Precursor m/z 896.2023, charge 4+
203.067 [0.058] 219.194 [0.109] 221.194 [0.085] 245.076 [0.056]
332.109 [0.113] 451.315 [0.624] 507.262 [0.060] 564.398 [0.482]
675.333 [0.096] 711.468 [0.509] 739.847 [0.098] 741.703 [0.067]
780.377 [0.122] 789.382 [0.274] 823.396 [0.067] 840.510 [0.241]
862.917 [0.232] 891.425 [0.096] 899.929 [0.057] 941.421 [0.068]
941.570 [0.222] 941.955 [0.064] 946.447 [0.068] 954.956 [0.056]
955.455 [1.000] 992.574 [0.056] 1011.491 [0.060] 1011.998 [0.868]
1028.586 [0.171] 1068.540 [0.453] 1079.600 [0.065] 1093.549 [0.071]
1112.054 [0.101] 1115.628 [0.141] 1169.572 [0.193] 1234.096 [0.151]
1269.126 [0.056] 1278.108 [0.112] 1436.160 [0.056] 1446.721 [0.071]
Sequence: [iTRAQ8plex]-SDTTELDSSHTVFGQILSDESSTEFLK[iTRAQ8plex]
Confidence in the match: 99%
Bonds covered: 16 of 26 | From protein: Uncharacterized protein (PHATRDRAFT_47491, B7G3J3) | Residues: 116-142 | Protein's organism: Phaeodactylum tricornutum | Precursor neutral mass: 3580.780 Da
Marked peaks:
451.32	y1
564.40	y2
711.47	y3
840.51	y4
941.57	y5
1028.59	y6
1115.63	y7
1446.72	y10
739.85	b11²⁺
789.38	b12²⁺
862.92	b13²⁺
891.43	b14²⁺
955.46	b15²⁺
1012.00	b16²⁺
1068.54	b17²⁺
1112.05	b18²⁺
1169.57	b19²⁺
1234.10	b20²⁺
1436.16	b24²⁺
780.38	b12-H2O²⁺
946.45	b15-H2O²⁺
203.07	int. DS
245.08	int. DE
332.11	int. SDE

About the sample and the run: The sample was taken from Phaeodactylum tricornutum. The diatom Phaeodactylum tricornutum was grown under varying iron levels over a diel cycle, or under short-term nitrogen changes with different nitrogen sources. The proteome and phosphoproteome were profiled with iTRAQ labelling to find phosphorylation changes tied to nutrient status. The sample: material: cells. Proteolytic enzyme: trypsin. Which instrument? LTQ Orbitrap Velos.